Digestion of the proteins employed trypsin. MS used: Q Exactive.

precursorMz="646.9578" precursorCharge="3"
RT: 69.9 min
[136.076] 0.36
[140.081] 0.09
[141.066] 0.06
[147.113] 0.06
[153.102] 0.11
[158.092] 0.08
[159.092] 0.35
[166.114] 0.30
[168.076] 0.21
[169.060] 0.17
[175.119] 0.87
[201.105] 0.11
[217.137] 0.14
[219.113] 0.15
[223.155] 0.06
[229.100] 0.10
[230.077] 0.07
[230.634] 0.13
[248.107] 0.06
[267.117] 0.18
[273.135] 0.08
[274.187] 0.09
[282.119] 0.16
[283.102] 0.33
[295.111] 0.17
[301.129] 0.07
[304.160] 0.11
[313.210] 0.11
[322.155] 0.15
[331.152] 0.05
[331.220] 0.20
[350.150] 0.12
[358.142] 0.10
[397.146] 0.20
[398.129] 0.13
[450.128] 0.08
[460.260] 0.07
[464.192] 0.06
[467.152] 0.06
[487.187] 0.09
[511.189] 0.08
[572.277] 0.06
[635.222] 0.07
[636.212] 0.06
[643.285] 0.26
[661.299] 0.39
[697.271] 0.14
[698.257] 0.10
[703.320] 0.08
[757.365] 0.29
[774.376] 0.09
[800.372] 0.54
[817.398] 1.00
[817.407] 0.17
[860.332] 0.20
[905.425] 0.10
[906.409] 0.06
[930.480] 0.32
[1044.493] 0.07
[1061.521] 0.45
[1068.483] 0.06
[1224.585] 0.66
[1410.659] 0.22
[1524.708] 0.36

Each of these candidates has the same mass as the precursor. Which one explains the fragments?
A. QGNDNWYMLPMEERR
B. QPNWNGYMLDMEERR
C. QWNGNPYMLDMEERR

A

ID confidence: very strong, 99%
Fragment ions: 136.08 is Y immonium, 158.09 is a_2, 159.09 is W immonium, 166.11 is y_2 2+, 168.08 is b_2-H2O, 169.06 is b_2-NH3, 175.12 is y_1, 201.11 is int(PM-CO), 229.10 is int(PM), 230.08 is int(ND), 230.63 is y_3 2+, 267.12 is int(YM-CO), 273.14 is int(NW-CO), 282.12 is b_3-H2O, 283.10 is b_3-NH3, 295.11 is int(YM), 301.13 is int(NW), 313.21 is y_2-H2O, 322.16 is int(WY-CO), 331.22 is y_2, 350.15 is int(WY), 358.14 is int(PME), 397.15 is b_4-H2O, 398.13 is b_4-NH3, 460.26 is y_3, 464.19 is int(NWY), 487.19 is int(PMEE), 511.19 is b_5-H2O, 572.28 is y_4-NH3, 643.29 is int(PMEER), 697.27 is b_6-H2O, 698.26 is b_6-NH3, 703.32 is y_5-NH3, 800.37 is y_6-NH3, 817.40 is y_6, 860.33 is b_7-H2O, 930.48 is y_7, 1044.49 is y_8-NH3, 1061.52 is y_8, 1224.59 is y_9, 1410.66 is y_10, 1524.71 is y_11